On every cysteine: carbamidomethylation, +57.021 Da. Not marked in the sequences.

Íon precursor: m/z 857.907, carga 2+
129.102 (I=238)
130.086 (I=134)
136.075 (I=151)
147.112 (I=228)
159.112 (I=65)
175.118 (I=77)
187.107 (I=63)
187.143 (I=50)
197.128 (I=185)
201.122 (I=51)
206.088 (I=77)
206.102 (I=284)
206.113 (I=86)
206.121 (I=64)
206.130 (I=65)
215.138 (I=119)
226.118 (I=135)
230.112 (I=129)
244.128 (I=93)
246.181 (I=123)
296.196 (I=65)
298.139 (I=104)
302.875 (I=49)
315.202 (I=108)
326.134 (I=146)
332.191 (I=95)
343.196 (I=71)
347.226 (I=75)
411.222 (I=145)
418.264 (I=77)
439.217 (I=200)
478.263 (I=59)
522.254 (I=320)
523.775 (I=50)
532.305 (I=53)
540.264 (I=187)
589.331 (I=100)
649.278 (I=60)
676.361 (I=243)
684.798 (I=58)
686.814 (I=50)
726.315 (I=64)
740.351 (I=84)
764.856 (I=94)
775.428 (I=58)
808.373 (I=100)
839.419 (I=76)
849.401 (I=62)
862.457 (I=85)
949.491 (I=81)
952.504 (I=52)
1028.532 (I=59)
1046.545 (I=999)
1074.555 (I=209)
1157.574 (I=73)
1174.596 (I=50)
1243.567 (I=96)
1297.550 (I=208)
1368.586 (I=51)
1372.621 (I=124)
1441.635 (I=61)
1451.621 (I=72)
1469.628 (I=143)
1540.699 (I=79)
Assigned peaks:
| m/z | ion |
|---|---|
| 129.102 | y1-H2O |
| 130.086 | y1-NH3 |
| 147.112 | y1 |
| 159.112 | a2 |
| 187.107 | b2 |
| 226.118 | b3-H2O |
| 244.128 | b3 |
| 246.181 | y2 |
| 315.202 | a4 |
| 343.196 | b4 |
| 347.226 | y3 |
| 418.264 | y4 |
| 686.814 | y12++ |
| 740.351 | y7 |
| 764.856 | y14++ |
| 808.373 | y15++ |
| 839.419 | y8 |
| 849.401 | p-NH3++ |
| 952.504 | y9 |
| 1243.567 | y11 |
| 1297.550 | b12 |
| 1368.586 | b13 |
| 1372.621 | y12 |
| 1441.635 | a14 |
| 1451.621 | b14-H2O |
| 1469.628 | b14 |
Interpretation: VSGVECMIVANDATVK + a sodium ion in place of a proton (+21.982 Da) (site open) [fairly high]
From protein: Methylcrotonoyl-CoA carboxylase beta chain, mitochondrial (Mccc2, Q3ULD5) | Position in protein: 126-141 | Protein's organism: Mus musculus

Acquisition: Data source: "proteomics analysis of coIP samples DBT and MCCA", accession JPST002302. Organism: Mus musculus. Sample conditions: genotype: wild type; treatment: anti-MCCA antibody pull-down. Proteolytic enzyme: trypsin. The fragmentation method was HCD, and the measurements were made on Q Exactive.